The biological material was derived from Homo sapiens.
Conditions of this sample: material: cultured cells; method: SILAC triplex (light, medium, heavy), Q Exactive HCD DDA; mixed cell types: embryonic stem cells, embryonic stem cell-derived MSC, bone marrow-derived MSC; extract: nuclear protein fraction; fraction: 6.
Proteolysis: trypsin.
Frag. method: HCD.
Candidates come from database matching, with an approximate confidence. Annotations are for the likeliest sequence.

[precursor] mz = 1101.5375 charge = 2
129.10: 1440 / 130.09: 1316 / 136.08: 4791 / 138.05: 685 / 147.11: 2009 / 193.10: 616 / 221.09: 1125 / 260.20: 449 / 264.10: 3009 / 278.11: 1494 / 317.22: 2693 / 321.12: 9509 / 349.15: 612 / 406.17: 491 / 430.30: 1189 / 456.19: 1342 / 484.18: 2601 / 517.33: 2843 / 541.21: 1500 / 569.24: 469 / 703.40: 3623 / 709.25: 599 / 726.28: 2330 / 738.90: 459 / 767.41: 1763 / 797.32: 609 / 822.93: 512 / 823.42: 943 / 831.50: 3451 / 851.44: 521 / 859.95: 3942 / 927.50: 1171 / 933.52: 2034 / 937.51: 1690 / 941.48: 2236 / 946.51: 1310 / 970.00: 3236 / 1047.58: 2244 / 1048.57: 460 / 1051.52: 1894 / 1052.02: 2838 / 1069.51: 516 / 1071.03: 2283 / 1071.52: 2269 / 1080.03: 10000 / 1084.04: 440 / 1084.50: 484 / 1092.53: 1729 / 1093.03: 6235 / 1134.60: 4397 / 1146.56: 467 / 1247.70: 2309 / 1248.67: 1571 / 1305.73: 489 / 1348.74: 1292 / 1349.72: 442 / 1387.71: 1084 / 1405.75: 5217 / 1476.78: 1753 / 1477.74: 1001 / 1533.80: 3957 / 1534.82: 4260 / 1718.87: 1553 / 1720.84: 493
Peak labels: y1-H2O = 129.10 | y1-NH3 = 130.09 | immonium Y = 136.08 | y1 = 147.11 | internal YG-CO = 193.10 | internal YG = 221.09 | y2 = 260.20 | b2 = 264.10 | internal GYG = 278.11 | y3 = 317.22 | b3 = 321.12 | internal YGQ = 349.15 | internal GYGQ = 406.17 | y4 = 430.30 | a4 = 456.19 | b4 = 484.18 | y5 = 517.33 | b5 = 541.21 | y7 = 703.40 | b7-NH3 = 709.25 | b7 = 726.28 | y15++ = 738.90 | y16++ = 767.41 | b8 = 797.32 | y17-NH3++ = 822.93 | y8 = 831.50 | y18-NH3++ = 851.44 | y18++ = 859.95 | y19++ = 941.48 | y9 = 946.51 | y20++ = 970.00 | y10 = 1047.58 | y21++ = 1051.52 | y21++ isotope = 1052.02 | p-H2O++ = 1092.53 | p-NH3++ = 1093.03 | y11 = 1134.60 | y12 = 1247.70 | y13 = 1348.74 | y14 = 1405.75 | y15 = 1476.78 | y16 = 1533.80 | y18 = 1718.87
Candidate: [+43.0058]-GYGYGQGAGTLSTDKGESLGIK
Match confidence: confident, 99%
Matched intensity: 75%
Taxon: Homo sapiens